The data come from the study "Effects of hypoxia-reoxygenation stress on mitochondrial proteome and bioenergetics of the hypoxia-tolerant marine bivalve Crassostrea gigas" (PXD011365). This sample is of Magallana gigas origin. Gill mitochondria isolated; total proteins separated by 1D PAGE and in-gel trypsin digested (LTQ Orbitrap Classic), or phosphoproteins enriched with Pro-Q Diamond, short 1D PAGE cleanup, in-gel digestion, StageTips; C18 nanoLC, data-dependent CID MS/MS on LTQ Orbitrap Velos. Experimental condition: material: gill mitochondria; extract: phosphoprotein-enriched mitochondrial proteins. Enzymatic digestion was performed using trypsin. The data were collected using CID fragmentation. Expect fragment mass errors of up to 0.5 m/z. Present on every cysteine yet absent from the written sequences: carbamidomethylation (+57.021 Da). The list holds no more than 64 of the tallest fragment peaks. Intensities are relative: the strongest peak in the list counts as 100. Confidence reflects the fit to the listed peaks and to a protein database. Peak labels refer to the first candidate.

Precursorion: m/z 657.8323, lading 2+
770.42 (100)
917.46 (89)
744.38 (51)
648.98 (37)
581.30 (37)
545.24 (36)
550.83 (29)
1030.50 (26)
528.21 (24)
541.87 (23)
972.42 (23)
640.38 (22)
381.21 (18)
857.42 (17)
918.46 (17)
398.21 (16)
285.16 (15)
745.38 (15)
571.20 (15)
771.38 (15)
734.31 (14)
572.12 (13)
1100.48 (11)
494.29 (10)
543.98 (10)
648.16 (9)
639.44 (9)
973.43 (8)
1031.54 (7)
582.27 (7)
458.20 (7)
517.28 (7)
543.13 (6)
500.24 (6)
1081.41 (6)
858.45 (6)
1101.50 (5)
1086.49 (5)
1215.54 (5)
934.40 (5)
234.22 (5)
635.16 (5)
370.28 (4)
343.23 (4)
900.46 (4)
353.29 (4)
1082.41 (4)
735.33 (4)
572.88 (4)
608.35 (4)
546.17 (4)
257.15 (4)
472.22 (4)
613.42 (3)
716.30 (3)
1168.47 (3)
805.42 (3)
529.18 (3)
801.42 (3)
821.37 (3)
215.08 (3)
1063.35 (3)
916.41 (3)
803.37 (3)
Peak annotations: 215.08 is b2, 234.22 is y2, 343.23 is b3, 381.21 is y3, 458.20 is b4, 494.29 is y4, 541.87 is y9-H2O++, 550.83 is y9++, 571.20 is b5, 581.30 is y5, 582.27 is y5 isotope, 608.35 is y10++, 648.98 is p-H2O++, 716.30 is b6-H2O, 734.31 is b6, 735.33 is b6 isotope, 744.38 is y6, 745.38 is y6 isotope, 803.37 is b7-H2O, 821.37 is b7, 857.42 is y7, 858.45 is y7 isotope, 916.41 is b8-H2O, 917.46 is b8-NH3, 918.46 is b8-NH3 isotope, 934.40 is b8, 972.42 is y8, 973.43 is y8 isotope, 1081.41 is b9, 1082.41 is b9 isotope, 1100.48 is y9, 1101.50 is y9 isotope, 1168.47 is b10, 1215.54 is y10
ID: VDQDLYSLFSK, near certain, 99%
Modified residues: none; Precursor error: -0.2 ppm; Share of listed intensity explained: 57%; Cleavages seen: 10 of 10; From protein: G-protein coupled receptors family 3 profile domain-containing protein (A0A8W8K829); Position in protein: 89-99; Organism: Magallana gigas; Neutral mass: 1313.650 Da